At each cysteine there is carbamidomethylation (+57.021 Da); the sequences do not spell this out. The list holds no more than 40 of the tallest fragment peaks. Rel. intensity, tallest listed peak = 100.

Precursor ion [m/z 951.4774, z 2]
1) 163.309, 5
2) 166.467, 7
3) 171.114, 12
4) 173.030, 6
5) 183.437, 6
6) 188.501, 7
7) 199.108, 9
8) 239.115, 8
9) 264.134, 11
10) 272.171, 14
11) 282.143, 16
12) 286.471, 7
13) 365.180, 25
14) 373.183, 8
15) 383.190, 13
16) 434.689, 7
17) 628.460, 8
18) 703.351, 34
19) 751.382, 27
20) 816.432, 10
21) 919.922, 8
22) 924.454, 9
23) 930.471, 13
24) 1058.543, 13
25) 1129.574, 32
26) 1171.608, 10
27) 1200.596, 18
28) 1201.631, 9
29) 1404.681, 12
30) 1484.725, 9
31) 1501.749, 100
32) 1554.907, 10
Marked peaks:
m/z 272.171: y2 +PR
m/z 703.351: y6
m/z 816.432: y7 +L
m/z 930.471: y8 +N
m/z 1058.543: y9 +Q
m/z 1129.574: y10 +A
m/z 1200.596: y11 +A
m/z 1404.681: y13 +GF
m/z 1501.749: y14 +P
m/z 751.382: y14^2+
m/z 199.108: b2 +TP
m/z 1484.725: y14-NH3
m/z 282.143: b3-H2O
m/z 383.190: b4-H2O
m/z 171.114: a2
m/z 373.183: int(PGFA)
Suggested sequence: TPTTPGFAAQNLPNGYPR, 0.99
PTMs: none | Calculated mass: 1900.9432 Da | Explained intensity: 70% | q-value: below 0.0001 | Neutral mass: 1900.940 Da | Order taken from the database: T1-P2, G6-F7, P13-Y16, P17-R18

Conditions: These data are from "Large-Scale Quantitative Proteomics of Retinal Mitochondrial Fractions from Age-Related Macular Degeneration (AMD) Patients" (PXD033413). Material from Homo sapiens was analysed. Enzyme: trypsin. Recorded on Orbitrap Fusion Lumos.